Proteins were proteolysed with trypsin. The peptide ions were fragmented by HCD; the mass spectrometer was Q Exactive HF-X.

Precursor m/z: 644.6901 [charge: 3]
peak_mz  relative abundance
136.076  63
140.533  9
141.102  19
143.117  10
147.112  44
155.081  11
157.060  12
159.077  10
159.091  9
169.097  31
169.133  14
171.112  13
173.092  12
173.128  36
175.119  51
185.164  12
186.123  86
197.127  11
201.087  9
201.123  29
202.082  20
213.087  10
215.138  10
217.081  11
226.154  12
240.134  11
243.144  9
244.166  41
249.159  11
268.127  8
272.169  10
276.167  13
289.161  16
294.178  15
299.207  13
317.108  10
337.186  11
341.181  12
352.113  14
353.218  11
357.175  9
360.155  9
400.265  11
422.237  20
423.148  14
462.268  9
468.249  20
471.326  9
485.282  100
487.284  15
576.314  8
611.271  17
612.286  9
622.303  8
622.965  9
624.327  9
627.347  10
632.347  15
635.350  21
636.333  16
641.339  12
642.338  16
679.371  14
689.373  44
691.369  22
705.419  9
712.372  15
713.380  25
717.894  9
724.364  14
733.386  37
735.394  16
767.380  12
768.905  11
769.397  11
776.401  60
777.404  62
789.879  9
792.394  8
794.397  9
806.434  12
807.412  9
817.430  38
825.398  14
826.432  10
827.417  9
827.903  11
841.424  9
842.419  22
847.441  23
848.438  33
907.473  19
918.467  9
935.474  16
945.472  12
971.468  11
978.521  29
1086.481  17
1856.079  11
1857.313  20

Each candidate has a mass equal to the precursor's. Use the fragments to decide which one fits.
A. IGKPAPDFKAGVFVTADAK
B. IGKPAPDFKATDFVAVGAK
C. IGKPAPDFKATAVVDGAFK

Selected: C, IGKPAPDFKATAVVDGAFK. Per candidate, the matched b and y ions number 11 for A, 12 for B and 14 for C.

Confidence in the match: near certain, 99%
Ion assignments:
m/z 141.102: b(3)-H2O 2+
m/z 143.117: a(2)
m/z 147.112: y(1)
m/z 171.112: b(2)
m/z 276.167: y(2)-H2O
m/z 294.178: y(2)
m/z 299.207: b(3)
m/z 422.237: y(4)
m/z 627.347: y(12) 2+
m/z 636.333: y(6)
m/z 679.371: b(7)
m/z 733.386: y(14) 2+
m/z 735.394: y(7)
m/z 768.905: y(15) 2+
m/z 806.434: y(8)
m/z 817.430: y(16) 2+
m/z 978.521: y(10)